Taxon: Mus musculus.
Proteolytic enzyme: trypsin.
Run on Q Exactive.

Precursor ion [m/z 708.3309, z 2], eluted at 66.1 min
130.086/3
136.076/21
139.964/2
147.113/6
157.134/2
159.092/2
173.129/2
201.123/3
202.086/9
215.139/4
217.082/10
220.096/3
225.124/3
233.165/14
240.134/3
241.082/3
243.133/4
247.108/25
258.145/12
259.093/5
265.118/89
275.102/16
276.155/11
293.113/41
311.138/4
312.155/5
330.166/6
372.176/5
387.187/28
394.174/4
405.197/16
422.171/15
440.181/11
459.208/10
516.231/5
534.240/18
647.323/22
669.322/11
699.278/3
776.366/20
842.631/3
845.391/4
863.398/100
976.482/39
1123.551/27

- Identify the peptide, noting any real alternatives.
  * EYFLSEIEEEK | very high

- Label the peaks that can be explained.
  y7 at 863.398, a2 at 265.118, b2 at 293.113, y8 at 976.482, y3-H2O at 387.187, y9 at 1123.551, y5 at 647.323, immonium Y at 136.076, y6 at 776.366, y4 at 534.240, y3 at 405.197, b2-H2O at 275.102, b3-H2O at 422.171, y2-H2O at 258.145, y2 at 276.155, b3 at 440.181, int SEIE at 459.208, int SE at 217.082, y1 at 147.113, int LSE at 330.166, int EE at 259.093, y4-H2O at 516.231, int EIE at 372.176, int LSE-H2O at 312.155, int EI at 243.133, int EI-CO at 215.139, int YF at 311.138, y7-H2O at 845.391, int LS at 201.123, int EE-H2O at 241.082, y1-NH3 at 130.086, int EI-H2O at 225.124, int LS-CO at 173.129